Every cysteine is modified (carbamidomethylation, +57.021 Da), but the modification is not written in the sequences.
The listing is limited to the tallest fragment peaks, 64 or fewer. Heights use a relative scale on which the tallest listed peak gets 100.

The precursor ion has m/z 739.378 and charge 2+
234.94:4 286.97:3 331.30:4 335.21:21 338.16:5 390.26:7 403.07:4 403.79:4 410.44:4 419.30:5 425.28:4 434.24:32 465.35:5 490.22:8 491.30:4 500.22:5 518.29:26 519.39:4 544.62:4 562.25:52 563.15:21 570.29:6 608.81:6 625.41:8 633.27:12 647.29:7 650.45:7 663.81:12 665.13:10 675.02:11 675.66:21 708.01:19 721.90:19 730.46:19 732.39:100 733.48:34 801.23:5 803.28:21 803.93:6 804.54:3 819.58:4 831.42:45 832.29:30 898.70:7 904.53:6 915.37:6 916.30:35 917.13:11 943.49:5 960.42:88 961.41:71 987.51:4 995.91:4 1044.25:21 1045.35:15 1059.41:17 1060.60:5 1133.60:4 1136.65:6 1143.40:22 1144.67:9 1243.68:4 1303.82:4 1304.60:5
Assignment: LDW[+3.9949]VEVGLQVCR, fairly confident
Modified residues: oxidation to kynurenine on W3
Calculated monoisotopic mass: 1476.7395 Da
Intensity explained: 68%
Cleavages seen: 9 of 11
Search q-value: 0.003
Protein's organism: Homo sapiens
Observed mass: 1476.741 Da
Labelled peaks:
- 732.39: y6
- 960.42: y8
- 562.25: y4
- 831.42: y7
- 916.30: b8
- 733.48: y6 isotope
- 434.24: y3
- 832.29: y7 isotope
- 518.29: b4
- 1143.40: b10
- 563.15: y4 isotope
- 335.21: y2
- 803.28: b7
- 1044.25: b9
- 730.46: precursor-H2O^2+
- 1059.41: y9
- 1045.35: b9 isotope
- 675.02: y5
- 917.13: b8 isotope
- 490.22: a4
- 625.41: y10^2+
- 647.29: b5
- 943.49: y8-NH3
- 500.22: b4-H2O
- 1060.60: y9 isotope
- 419.30: b3
- 519.39: b4 isotope

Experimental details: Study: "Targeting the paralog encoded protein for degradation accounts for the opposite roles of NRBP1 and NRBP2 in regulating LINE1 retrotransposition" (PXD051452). Sample: Homo sapiens. Recorded for this sample: strain: MCF-7; material: cells; extract: immunoprecipitate, in-gel trypsin digest. enzyme=trypsin. Fragment tolerance: 0.5 m/z.